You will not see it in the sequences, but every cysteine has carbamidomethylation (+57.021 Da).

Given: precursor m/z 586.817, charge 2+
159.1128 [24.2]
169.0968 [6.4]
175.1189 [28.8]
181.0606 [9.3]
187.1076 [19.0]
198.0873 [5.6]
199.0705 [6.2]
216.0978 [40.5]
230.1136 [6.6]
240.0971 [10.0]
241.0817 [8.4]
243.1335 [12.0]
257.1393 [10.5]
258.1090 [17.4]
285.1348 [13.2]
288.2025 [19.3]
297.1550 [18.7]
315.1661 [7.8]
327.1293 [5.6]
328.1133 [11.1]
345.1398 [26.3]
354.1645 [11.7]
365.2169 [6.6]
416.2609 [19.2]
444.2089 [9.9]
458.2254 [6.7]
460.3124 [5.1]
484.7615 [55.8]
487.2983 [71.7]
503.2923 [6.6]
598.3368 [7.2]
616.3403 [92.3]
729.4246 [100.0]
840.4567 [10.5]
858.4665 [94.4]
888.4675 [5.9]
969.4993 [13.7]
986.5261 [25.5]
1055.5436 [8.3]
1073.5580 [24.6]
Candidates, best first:
* VSQELEAQLR (confidence 99%)
Mods: none; Bond coverage: 9 of 9; Protein match: Phakinin (BFSP2, Q28177); Species: Bos taurus
Assignments: 729.4246 = y6 | 858.4665 = y7 | 616.3403 = y5 | 487.2983 = y4 | 484.7615 = y8-H2O(2+) | 216.0978 = SQ internal | 175.1189 = y1 | 345.1398 = SQE internal | 986.5261 = y8 | 1073.5580 = y9 | 159.1128 = a2 | 288.2025 = y2 | 416.2609 = y3 | 187.1076 = b2 | 297.1550 = b3-H2O | 258.1090 = QE internal | 969.4993 = y8-NH3 | 243.1335 = EL internal | 840.4567 = y7-H2O | 240.0971 = QE-H2O internal | 444.2089 = b4 | 1055.5436 = y9-H2O | 315.1661 = b3 | 458.2254 = SQEL internal | 230.1136 = QE-CO internal | 365.2169 = y6(2+) | 169.0968 = b2-H2O | 198.0873 = SQ-H2O internal | 327.1293 = SQE-H2O internal

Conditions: Sample origin: Bos taurus. Conditions of this sample: material: lens cortex (laser capture microdissected). Cleaved with trypsin. Spectra were acquired by HCD fragmentation; the instrument was Q Exactive Plus.